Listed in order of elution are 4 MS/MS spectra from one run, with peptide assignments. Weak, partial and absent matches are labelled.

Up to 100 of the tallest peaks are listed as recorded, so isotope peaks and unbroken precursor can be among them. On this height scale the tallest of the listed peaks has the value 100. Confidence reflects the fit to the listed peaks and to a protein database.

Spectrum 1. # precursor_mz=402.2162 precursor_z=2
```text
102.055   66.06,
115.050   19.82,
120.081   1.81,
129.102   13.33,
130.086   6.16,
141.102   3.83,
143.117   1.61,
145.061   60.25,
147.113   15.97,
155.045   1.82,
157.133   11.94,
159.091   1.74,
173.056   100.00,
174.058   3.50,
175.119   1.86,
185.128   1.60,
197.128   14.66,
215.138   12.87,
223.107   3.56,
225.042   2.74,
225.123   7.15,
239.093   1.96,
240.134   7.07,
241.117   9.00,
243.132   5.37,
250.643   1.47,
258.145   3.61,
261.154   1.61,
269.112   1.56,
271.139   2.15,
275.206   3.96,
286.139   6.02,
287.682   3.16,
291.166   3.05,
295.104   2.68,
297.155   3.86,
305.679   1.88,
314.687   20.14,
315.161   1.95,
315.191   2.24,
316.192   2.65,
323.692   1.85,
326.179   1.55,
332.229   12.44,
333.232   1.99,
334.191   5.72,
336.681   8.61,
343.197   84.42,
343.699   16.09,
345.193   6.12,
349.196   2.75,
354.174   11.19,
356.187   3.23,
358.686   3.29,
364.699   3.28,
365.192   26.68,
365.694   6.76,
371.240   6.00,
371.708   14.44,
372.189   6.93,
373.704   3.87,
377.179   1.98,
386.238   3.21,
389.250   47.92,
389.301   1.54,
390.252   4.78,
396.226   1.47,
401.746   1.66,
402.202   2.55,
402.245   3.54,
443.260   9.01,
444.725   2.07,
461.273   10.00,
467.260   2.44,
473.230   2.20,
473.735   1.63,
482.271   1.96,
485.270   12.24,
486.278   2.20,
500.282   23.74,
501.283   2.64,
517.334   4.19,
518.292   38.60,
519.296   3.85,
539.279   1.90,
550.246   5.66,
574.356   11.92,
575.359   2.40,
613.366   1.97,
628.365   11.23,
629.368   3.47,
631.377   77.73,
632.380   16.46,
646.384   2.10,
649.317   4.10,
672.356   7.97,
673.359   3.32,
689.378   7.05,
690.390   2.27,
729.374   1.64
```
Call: GDIEKNK (95%)
PTMs: none
Elemental formula: C33H58N10O13
Ion assignments: imm. E 102.055 | y1-H2O 129.102 | y1-NH3 130.086 | a2 145.061 | y1 147.113 | b2-H2O 155.045 | b2 173.056 | b2+i 174.058 | int(IE-CO) 215.138 | int(IE-H2O) 225.123 | int(IE) 243.132 | y4-H2O²⁺ 250.643 | a3 258.145 | y2 261.154 | b3 286.139 | y5²⁺ 316.192 | int(EKN-H2O) 354.174 | y6-H2O²⁺ 364.699 | y6-NH3²⁺ 365.192 | y6-NH3²⁺+i 365.694 | y3-H2O 371.240 | int(EKN) 372.189 | y6²⁺ 373.704 | y3 389.250 | y3+i 390.252 | int(IEKN) 485.270 | int(IEKN)+i 486.278 | y4-H2O 500.282 | y4-H2O+i 501.283 | y4 518.292 | y4+i 519.296 | y5-H2O 613.366 | y5 631.377 | y5+i 632.380 | y6-NH3 729.374

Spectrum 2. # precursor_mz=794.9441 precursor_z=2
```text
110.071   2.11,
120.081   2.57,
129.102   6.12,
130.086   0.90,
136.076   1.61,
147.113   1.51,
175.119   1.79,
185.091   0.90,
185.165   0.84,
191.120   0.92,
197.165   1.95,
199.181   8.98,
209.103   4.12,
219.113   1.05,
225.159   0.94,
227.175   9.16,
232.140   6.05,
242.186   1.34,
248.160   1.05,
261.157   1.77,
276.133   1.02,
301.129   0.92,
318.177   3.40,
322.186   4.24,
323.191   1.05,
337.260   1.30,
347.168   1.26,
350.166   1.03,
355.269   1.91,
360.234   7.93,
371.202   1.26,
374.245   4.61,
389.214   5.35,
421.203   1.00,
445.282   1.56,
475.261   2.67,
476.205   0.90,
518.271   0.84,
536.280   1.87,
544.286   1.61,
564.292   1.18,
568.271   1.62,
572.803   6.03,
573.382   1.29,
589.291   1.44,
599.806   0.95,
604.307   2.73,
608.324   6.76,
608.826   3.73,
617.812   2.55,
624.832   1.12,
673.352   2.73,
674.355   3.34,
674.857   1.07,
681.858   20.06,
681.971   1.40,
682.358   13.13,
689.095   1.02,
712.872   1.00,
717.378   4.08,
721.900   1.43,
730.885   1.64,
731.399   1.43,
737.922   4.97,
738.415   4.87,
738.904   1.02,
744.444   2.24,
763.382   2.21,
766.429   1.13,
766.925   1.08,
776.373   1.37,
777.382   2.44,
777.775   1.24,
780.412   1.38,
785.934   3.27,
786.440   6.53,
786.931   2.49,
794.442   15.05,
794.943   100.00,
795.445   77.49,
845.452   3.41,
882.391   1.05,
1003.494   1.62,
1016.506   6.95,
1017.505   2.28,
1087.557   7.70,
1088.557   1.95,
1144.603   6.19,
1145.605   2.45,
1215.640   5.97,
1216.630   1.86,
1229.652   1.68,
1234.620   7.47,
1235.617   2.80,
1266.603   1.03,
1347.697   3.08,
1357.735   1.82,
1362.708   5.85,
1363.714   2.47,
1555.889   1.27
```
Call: LLFK(+114.04)DEVRELGR (40%)
Ion assignments: imm. F 120.081 | y1 175.119 | a2 199.181 | b2 227.175 | y2 232.140 | b3 374.245 | y9-NH3²⁺ 599.806 | y9²⁺ 608.324 | y9²⁺+i 608.826 | y10-NH3²⁺ 673.352 | y10²⁺ 681.858 | y10²⁺+i 682.358 | p-H2O²⁺ 785.934 | p²⁺ 794.943 | p²⁺+i 795.445 | y9 1215.640 | b10 1357.735 | y10 1362.708 | y10+i 1363.714

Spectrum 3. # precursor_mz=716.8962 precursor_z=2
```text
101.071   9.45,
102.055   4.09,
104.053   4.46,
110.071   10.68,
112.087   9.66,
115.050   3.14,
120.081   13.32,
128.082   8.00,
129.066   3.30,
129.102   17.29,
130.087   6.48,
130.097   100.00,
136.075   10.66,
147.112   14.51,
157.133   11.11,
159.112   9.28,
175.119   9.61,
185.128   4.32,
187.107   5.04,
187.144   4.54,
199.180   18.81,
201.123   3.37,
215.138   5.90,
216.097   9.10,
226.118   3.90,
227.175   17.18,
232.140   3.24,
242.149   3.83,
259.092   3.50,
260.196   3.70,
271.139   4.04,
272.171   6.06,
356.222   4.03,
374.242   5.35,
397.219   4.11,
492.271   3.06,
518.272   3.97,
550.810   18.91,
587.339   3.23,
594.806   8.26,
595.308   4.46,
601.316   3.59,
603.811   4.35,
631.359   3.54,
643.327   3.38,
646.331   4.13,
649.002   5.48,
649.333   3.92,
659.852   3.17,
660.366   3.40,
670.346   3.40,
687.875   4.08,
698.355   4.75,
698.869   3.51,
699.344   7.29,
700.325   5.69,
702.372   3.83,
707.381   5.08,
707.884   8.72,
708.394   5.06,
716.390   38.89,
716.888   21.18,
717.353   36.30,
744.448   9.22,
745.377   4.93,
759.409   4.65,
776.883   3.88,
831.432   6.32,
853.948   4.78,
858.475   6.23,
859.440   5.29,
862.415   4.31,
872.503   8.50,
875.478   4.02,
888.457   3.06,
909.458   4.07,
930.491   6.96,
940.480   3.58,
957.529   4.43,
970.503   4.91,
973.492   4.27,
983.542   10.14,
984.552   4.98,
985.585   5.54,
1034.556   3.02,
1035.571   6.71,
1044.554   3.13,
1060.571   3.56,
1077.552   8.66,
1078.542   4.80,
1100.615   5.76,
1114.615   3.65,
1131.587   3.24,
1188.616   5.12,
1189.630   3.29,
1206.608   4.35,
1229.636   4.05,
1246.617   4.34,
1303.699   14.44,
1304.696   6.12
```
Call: LLEFVGQK(+114.04)AADK (65%)
Ion assignments: imm. Q 101.071 | imm. E 102.055 | imm. F 120.081 | y1-H2O 129.102 | y1-NH3 130.087 | y1 147.112 | a2 199.180 | b2 227.175 | b3 356.222 | b9²⁺ 550.810 | y10-H2O²⁺ 594.806 | y10-H2O²⁺+i 595.308 | y10²⁺ 603.811 | p-H2O²⁺ 707.884 | p²⁺ 716.888 | y7 831.432 | y8 930.491 | y9 1077.552 | b9 1100.615 | y10-H2O 1188.616 | y10-H2O+i 1189.630 | y10 1206.608

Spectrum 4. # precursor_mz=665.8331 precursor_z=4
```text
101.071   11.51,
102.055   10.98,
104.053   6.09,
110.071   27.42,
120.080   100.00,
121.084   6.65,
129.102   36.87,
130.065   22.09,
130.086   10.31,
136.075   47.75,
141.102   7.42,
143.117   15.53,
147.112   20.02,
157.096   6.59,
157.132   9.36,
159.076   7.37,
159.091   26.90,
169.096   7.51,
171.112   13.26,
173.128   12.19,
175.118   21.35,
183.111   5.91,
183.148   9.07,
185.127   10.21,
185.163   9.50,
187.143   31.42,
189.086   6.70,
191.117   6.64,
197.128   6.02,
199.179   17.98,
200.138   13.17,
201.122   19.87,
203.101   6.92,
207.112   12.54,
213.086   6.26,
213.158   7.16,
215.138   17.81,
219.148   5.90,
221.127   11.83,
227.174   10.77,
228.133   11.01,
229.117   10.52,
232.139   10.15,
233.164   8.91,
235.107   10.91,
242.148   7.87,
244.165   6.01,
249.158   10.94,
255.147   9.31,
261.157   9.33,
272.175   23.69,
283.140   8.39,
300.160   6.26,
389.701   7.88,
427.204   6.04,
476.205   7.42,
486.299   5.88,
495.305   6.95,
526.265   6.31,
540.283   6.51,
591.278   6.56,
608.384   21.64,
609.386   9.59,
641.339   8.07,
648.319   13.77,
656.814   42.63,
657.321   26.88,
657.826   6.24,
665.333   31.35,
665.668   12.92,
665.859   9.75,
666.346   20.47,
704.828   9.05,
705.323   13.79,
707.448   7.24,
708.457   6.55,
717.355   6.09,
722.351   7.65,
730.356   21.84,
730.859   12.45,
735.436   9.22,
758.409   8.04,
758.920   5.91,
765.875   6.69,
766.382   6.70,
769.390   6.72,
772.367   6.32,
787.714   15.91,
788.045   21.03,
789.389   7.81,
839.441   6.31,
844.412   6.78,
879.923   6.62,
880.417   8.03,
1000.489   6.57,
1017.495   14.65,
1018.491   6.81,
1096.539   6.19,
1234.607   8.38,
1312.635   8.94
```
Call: FGGNQTALLDLAFPDNFGK(+114.04)LHDR (90%)
PTMs: a diglycine remnant of ubiquitin on K19
Elemental formula: C119H178N34O36
Ion assignments: imm. Q 101.071 | imm. H 110.071 | imm. F 120.080 | imm. F+i 121.084 | y1 175.118 | y3 427.204 | y4 540.283 | y10-NH3²⁺ 648.319 | y10²⁺ 656.814 | y10²⁺+i 657.321 | y10²⁺+2i 657.826 | y11²⁺ 730.356 | y11²⁺+i 730.859 | y12²⁺ 765.875 | y12²⁺+i 766.382 | b8-NH3 772.367 | b8 789.389 | y6 839.441 | y14²⁺ 879.923 | y14²⁺+i 880.417 | b10 1017.495 | b10+i 1018.491 | b22-H2O²⁺ 1234.607 | y10 1312.635

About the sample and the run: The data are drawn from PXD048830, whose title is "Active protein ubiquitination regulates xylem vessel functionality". The sample analysed here came from Arabidopsis thaliana. Urea lysis, filter-aided trypsin digestion, K-ε-GG immunoaffinity enrichment of ubiquitinated peptides, label-free; EASY-nLC 1200 C18 115 min gradient, Q Exactive Plus, data-dependent TOP15. Conditions of this sample: material: seedling; treatment: dexamethasone (DEX); dose: 10 uM; time: 6 h; medium: Murashige and Skoog medium; extract: ubiquitin remnant (K-ε-GG) peptide immunoprecipitation. The digest was prepared with trypsin. Measured on Q Exactive Plus (HCD).